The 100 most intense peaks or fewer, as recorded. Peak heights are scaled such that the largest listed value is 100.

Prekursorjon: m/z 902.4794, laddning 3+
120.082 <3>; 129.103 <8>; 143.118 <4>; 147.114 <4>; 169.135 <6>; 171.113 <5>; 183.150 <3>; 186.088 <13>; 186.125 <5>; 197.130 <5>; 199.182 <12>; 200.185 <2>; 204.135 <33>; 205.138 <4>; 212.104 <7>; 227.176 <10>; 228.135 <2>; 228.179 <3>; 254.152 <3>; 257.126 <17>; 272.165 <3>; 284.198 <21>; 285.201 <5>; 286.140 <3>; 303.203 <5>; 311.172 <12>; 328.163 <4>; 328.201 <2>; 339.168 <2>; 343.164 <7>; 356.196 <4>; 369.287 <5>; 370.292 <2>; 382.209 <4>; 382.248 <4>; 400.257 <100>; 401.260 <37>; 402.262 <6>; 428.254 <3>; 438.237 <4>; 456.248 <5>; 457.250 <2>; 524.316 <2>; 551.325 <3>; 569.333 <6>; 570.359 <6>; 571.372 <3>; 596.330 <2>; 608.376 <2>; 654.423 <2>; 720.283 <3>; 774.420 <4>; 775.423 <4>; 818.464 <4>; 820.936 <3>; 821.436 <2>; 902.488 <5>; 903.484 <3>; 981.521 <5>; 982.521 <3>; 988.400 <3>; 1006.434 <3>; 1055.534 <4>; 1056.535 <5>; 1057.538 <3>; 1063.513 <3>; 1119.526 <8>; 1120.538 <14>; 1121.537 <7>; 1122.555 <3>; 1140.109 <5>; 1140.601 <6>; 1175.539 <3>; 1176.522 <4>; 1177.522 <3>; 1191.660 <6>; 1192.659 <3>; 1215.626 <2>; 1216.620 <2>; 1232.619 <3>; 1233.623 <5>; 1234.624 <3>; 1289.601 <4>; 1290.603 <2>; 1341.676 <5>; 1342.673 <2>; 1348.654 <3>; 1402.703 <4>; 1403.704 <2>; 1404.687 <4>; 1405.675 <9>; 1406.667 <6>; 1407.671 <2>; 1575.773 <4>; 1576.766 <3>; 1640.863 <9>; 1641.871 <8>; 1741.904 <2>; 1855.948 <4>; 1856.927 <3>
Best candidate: ANAVAPNVINTPLSQSYLEDVSFKK
Posterior probability: 99%
PTMs: none
Elemental formula: C121H193N31O39
Calculated mass: 2704.4072 Da
Error: +3.4 ppm
Intensity explained: 16%
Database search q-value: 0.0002
Neutral mass: 2704.416 Da
Order taken from the database: A1-N2, P6-I9, P12-Q15, S16-D20, V21-K24
Assigned peaks: b3 (257.126), b2 (186.088), y14 (1640.863), y14 isotope (1641.871), y1-H2O (129.103), y20++ isotope (1140.601), y20++ (1140.109), y1 (147.114), b4 (356.196), y16 (1855.948), imm. F (120.082), y14++ (820.936), y14++ isotope (821.436), y10 (1215.626), y10 isotope (1216.620), b4-NH3 (339.168), y5 (608.376), a4 (328.201), y15 (1741.904)

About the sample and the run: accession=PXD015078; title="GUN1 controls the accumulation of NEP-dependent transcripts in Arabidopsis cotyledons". The sample is from Arabidopsis thaliana. Digestion was done with trypsin. The mass spectrometer used for acquisition was Q Exactive.